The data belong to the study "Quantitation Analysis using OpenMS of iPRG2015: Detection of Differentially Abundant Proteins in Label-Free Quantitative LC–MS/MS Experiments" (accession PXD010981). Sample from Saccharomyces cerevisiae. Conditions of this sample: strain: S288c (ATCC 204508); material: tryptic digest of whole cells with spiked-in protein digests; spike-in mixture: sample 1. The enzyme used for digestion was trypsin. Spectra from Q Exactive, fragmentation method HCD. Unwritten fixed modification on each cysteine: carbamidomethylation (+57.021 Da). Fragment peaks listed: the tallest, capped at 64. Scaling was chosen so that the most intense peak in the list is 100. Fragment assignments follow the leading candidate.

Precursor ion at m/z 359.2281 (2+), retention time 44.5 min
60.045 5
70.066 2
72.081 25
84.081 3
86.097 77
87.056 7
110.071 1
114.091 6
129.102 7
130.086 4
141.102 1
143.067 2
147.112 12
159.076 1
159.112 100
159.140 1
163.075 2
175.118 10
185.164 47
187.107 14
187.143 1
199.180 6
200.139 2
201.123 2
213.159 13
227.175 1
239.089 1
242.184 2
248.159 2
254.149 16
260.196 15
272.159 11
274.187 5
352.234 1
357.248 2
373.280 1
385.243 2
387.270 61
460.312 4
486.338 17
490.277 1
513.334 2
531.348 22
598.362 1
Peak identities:
a1	60.045
Imm-V	72.081
Imm-K-NH3	84.081
Imm-L/I	86.097
y1-H2O	129.102
y1-NH3	130.086
y1	147.112
internal AS	159.076
a2	159.112
b2	187.107
internal II-CO	199.180
internal SI	201.123
internal II	227.175
y2-H2O	242.184
internal ASI-H2O	254.149
y2	260.196
internal ASI	272.159
y3	373.280
internal ASII	385.243
y4	460.312
y5-H2O	513.334
y5	531.348
Top hit: SVASIIK [firm, 99%]
PTMs: none; Molecular formula: C32H60N8O10; Precursor error: -2.2 ppm; Share of listed intensity explained: 64%; Backbone bonds with an ion: 5 of 6; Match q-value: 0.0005; From protein: T-complex protein 1 subunit epsilon (CCT5, P40413); Species: Saccharomyces cerevisiae; Measured neutral mass: 716.442 Da; Residues whose order the peaks leave open: S1-V2